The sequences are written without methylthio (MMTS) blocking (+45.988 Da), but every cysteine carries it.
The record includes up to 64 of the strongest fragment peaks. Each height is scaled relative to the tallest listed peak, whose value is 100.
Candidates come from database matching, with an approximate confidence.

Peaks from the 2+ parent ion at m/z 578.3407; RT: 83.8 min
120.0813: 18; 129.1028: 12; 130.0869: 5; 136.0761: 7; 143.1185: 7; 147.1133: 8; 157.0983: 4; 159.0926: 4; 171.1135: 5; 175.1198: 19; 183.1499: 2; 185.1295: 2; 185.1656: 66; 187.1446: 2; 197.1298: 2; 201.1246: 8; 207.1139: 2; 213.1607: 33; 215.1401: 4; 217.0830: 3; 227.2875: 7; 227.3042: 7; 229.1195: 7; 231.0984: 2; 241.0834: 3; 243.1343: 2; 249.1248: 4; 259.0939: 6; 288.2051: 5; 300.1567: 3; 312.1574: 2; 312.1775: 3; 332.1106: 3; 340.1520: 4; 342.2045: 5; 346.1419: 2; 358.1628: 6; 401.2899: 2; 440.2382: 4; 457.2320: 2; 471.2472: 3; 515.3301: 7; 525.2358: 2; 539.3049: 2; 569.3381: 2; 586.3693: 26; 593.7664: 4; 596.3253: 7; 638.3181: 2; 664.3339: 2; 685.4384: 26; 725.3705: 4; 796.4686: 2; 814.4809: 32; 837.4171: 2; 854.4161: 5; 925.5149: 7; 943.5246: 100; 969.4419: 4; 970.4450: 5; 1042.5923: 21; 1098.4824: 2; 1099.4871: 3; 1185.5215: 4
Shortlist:
- IVEEVANLLR [very strong]
Molecular formula: C51H90N14O16; Monoisotopic mass: 1154.6659 Da; Error: +0.8 ppm; Explained intensity: 72%; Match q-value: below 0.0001; Residues the ladder does not order: none
Explained peaks:
120.0813: 18 (n/a); 129.1028: 12 (n/a); 130.0869: 5 (n/a); 136.0761: 7 (n/a); 143.1185: 7 (internal-VA-CO); 147.1133: 8 (n/a); 157.0983: 4 (n/a); 159.0926: 4 (n/a); 171.1135: 5 (internal-VA); 175.1198: 19 (y1); 183.1499: 2 (n/a); 185.1295: 2 (n/a); 185.1656: 66 (a2); 187.1446: 2 (n/a); 197.1298: 2 (n/a); 201.1246: 8 (internal-VE-CO); 207.1139: 2 (n/a); 213.1607: 33 (b2); 215.1401: 4 (n/a); 217.0830: 3 (n/a); 227.2875: 7 (n/a); 227.3042: 7 (n/a); 229.1195: 7 (internal-VE); 231.0984: 2 (internal-EE-CO); 241.0834: 3 (internal-EE-H2O); 243.1343: 2 (n/a); 249.1248: 4 (n/a); 259.0939: 6 (internal-EE); 288.2051: 5 (y2); 300.1567: 3 (internal-EVA); 312.1574: 2 (n/a); 312.1775: 3 (n/a); 332.1106: 3 (n/a); 340.1520: 4 (internal-VEE-H2O); 342.2045: 5 (b3); 346.1419: 2 (n/a); 358.1628: 6 (internal-VEE); 401.2899: 2 (y3); 440.2382: 4 (n/a); 457.2320: 2 (internal-VEEV); 471.2472: 3 (b4); 515.3301: 7 (y4); 525.2358: 2 (n/a); 539.3049: 2 (n/a); 569.3381: 2 (precursor-H2O 2+); 586.3693: 26 (y5); 593.7664: 4 (n/a); 596.3253: 7 (n/a); 638.3181: 2 (n/a); 664.3339: 2 (n/a); 685.4384: 26 (y6); 725.3705: 4 (n/a); 796.4686: 2 (y7-H2O); 814.4809: 32 (y7); 837.4171: 2 (n/a); 854.4161: 5 (n/a); 925.5149: 7 (y8-H2O); 943.5246: 100 (y8); 969.4419: 4 (n/a); 970.4450: 5 (n/a); 1042.5923: 21 (y9); 1098.4824: 2 (n/a); 1099.4871: 3 (n/a); 1185.5215: 4 (n/a)

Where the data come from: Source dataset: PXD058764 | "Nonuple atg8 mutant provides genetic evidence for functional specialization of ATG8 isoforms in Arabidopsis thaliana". Biological source: Arabidopsis thaliana. Experimental condition: strain: Col-0; material: seedlings, 7-day-old; extract: streptavidin pull-down of biotinylated proteins, on-bead trypsin digest. The digesting enzyme was trypsin. Measured on Orbitrap Exploris 480 (HCD).